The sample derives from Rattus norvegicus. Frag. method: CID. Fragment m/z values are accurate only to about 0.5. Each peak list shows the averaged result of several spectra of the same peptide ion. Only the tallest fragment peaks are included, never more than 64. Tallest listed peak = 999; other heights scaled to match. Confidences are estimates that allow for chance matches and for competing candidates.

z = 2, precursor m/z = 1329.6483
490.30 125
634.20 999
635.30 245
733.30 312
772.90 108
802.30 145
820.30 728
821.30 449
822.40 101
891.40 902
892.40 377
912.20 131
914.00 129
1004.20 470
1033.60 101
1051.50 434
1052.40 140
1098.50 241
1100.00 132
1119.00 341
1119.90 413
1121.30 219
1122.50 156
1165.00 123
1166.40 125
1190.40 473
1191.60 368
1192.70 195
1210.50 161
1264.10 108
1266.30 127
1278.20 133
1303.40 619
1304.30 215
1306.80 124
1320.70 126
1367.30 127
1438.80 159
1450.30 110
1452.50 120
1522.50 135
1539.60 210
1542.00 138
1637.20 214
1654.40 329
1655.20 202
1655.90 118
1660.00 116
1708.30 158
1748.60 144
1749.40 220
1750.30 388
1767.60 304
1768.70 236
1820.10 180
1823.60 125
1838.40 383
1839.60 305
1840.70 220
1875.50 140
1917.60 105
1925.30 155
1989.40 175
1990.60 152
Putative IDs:
- TDLLNPEEAEDQLADIASVGSPFAR, 99%
PTMs: none
Calculated monoisotopic mass: 2657.2821 Da
Protein: Voltage-dependent P/Q-type calcium channel subunit alpha-1A (Cacna1a, P54282)
Taxon: Rattus norvegicus
Order not shown by the fragments: T1-L3, L4-N5, P6-E7, A9-Q12, G20-S21, P22-R25
Labelled peaks:
| m/z | ion |
|---|---|
| 490.30 | y(4)+ |
| 634.20 | y(6)+ |
| 635.30 | y(6)+ isotope |
| 733.30 | y(7)+ |
| 802.30 | y(8)-H2O+ |
| 820.30 | y(8)+ |
| 821.30 | y(8)+ isotope |
| 891.40 | y(9)+ |
| 892.40 | y(9)+ isotope |
| 912.20 | b(8)+ |
| 1004.20 | y(10)+ |
| 1051.50 | y(20)++ |
| 1165.00 | y(22)++ |
| 1190.40 | y(12)+ |
| 1191.60 | y(12)+ isotope |
| 1210.50 | b(11)-NH3+ |
| 1303.40 | y(13)+ |
| 1304.30 | y(13)+ isotope |
| 1320.70 | precursor-H2O++ |
| 1522.50 | b(14)-NH3+ |
| 1539.60 | b(14)+ |
| 1654.40 | b(15)+ |
| 1767.60 | b(16)+ |
| 1768.70 | b(16)+ isotope |
| 1875.50 | y(18)+ |